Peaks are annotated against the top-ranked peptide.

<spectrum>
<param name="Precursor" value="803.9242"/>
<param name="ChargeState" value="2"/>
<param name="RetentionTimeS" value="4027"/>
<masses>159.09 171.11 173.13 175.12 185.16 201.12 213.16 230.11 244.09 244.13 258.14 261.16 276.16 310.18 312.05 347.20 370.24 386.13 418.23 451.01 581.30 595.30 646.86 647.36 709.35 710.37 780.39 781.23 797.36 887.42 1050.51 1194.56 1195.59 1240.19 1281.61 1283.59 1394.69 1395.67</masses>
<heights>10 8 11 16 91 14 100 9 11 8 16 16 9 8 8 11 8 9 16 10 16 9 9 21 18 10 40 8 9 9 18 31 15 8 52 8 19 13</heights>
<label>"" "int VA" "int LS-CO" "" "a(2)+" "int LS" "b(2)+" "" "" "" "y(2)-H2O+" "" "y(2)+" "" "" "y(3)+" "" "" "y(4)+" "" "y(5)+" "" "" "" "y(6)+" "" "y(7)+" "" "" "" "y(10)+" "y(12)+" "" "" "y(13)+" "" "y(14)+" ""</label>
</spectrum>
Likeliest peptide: VLLSGSGNVAQYAAEK
How sure: 99%
Not ruled out: none in contention
Monoisotopic mass: 1605.8362 Da | Cleavages seen: 10 of 15 | Source protein: Glutamate dehydrogenase (gdhA, Q1LD03) | Residues: 249-264 | Order not shown by the fragments: V1-L2, G5-S6, G7-V9, E15-K16

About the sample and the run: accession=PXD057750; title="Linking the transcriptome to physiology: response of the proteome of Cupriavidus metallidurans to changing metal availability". The origin of the sample is Cupriavidus metallidurans CH34. Cupriavidus metallidurans CH34 and its plasmid-free derivative AE104 were challenged with a toxic metal mix or starved of metals with EDTA and compared with untreated controls. Label-free bottom-up proteomics measured the proteome changes after 3 hours (1.5 cell duplications), in soluble and membrane fractions. Conditions of this sample: medium: Tris-buffered mineral salt medium with sodium gluconate. The protein sample was treated with trypsin for digestion. The fragmentation method was HCD, and the measurements were made on Orbitrap Exploris 480.